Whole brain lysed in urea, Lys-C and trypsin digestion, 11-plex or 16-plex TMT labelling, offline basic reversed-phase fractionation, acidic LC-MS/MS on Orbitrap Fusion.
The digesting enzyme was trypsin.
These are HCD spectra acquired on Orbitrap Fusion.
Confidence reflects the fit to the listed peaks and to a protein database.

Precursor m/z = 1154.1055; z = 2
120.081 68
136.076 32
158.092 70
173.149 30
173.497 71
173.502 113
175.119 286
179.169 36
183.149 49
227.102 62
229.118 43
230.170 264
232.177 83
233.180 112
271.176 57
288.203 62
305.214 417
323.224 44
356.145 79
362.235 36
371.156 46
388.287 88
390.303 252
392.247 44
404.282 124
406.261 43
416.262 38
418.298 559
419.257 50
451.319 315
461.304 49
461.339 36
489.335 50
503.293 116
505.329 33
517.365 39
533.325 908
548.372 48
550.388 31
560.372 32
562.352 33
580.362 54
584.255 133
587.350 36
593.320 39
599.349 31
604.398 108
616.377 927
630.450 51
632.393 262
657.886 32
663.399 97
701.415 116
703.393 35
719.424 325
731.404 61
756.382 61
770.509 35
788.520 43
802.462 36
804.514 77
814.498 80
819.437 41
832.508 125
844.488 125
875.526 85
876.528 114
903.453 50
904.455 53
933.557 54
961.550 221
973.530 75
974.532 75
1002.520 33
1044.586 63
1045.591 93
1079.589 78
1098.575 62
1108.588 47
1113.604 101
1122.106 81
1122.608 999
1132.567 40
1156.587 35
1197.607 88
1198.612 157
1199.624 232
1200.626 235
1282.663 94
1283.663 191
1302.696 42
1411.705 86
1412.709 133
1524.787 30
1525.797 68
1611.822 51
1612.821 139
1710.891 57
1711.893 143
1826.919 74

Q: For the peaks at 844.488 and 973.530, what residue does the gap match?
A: Difference 129.042, in line with glutamate (E) (residue mass 129.043).

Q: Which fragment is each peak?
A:
158.092 → y1-NH3
175.119 → y1
227.102 → internal PE
229.118 → internal LD
271.176 → y2-NH3
288.203 → y2
305.214 → tag ion
356.145 → internal PEE
390.303 → a1
416.262 → y3
418.298 → b1
503.293 → y4
505.329 → a2
533.325 → b2
584.255 → internal PEELD
599.349 → y5-NH3
604.398 → a3
616.377 → y5
632.393 → b3
701.415 → b4-H2O
719.424 → b4
731.404 → y6
804.514 → a5
814.498 → b5-H2O
832.508 → b5
844.488 → y7
933.557 → a6
961.550 → b6
973.530 → y8
974.532 → y8 isotope
1044.586 → b7-CH4SO
1108.588 → b7
1122.106 → p-CH4SO^2+
1199.624 → y10
1200.626 → y10 isotope
1282.663 → y11-CH4SO
1411.705 → y12-CH4SO
1412.709 → y12-CH4SO isotope
1524.787 → y13-CH4SO
1611.822 → y14-CH4SO
1710.891 → y15-CH4SO

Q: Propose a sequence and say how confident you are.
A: (+304.21)-LDVSIEM(+15.99)PEELDISQLR
Match probability: 0.99
Alternative assignments: none close
Apparently also in the isolation window: (+304.21)-NSSYFVEWIPNNVK(+304.21), 2+, precursor 1153.13. Ions: y1 451.319, y2 550.388, b3 593.320, b4 756.382, y5 875.526, b5 903.453, b6 1002.520